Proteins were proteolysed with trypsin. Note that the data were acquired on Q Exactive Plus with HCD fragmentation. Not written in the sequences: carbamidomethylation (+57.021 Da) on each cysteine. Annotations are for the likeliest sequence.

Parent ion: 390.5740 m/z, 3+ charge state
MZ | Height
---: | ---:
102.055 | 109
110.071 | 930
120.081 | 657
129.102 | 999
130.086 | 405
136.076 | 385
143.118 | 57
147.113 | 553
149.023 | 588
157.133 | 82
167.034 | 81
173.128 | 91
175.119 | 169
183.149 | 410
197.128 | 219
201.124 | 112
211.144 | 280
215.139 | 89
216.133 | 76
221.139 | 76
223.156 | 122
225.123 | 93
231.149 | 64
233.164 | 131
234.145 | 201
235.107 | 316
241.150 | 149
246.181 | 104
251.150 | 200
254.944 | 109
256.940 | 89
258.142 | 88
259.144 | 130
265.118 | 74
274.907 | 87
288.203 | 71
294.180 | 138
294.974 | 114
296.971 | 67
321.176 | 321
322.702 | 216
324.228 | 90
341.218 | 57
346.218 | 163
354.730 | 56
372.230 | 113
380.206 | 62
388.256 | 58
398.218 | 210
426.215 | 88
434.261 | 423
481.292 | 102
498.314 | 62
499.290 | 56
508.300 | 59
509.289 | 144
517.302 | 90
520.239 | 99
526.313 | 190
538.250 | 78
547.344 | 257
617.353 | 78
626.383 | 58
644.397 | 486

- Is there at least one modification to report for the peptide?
  No, none to report.

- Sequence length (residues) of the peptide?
  Peptide length = 10 residues.

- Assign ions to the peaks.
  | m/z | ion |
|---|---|
| 147.11 | y1 |
| 234.15 | y2 |
| 321.18 | y3 |
| 434.26 | y4 |
| 547.34 | y5 |
| 644.40 | y6 |
| 322.70 | y6++ |
| 526.31 | b4 |
| 129.10 | y1-H2O |
| 130.09 | y1-NH3 |
| 216.13 | y2-H2O |
| 626.38 | y6-H2O |
| 259.14 | b2-NH3 |
| 372.23 | b3-NH3 |
| 508.30 | b4-H2O |
| 509.29 | b4-NH3 |
| 173.13 | internal LS-CO |
| 183.15 | internal PL-CO |
| 201.12 | internal LS |
| 211.14 | internal PL |
| 223.16 | internal LH-CO |
| 251.15 | internal LH |
| 324.23 | internal PLL |
| 398.22 | internal FLH |
| 110.07 | imm H |
| 120.08 | imm F |

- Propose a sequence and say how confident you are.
  KFLHPLLSSK
Estimated confidence: confident, 99%